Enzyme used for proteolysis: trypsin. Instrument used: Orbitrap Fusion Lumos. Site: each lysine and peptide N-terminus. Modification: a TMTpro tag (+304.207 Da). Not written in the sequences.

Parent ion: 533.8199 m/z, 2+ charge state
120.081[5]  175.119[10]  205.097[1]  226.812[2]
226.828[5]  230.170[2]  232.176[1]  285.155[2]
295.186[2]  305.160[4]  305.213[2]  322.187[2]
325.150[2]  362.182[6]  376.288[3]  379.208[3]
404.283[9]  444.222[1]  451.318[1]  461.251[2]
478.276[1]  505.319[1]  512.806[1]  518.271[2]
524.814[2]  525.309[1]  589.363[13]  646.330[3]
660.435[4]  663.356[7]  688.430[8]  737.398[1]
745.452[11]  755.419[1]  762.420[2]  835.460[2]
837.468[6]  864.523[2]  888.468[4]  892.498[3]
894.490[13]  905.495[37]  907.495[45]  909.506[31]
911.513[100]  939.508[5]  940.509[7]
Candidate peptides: {"VQGVGFR": "very high"}
Mods: only the fixed ones; Chemical formula: C42[13C]7H80N12[15N]2O12; Theoretical neutral mass: 1065.6256 Da; Precursor error: -0.3 ppm; Share of listed intensity explained: 26%; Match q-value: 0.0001; Precursor neutral mass: 1065.625 Da
Explained peaks:
- y1, 175.119
- y2, 322.187
- y3, 379.208
- y4, 478.276
- y6, 663.356
- b1, 404.283
- b3, 589.363
- b4, 688.430
- b5, 745.452
- y2-NH3, 305.160
- y3-NH3, 362.182
- y4-NH3, 461.251
- y5-NH3, 518.271
- y6-NH3, 646.330
- a1, 376.288
- a4, 660.435
- precursor-H2O^2, 524.814
- precursor-NH3^2, 525.309
- int QGV, 285.155
- immonium F, 120.081
- cleaved tag, 305.213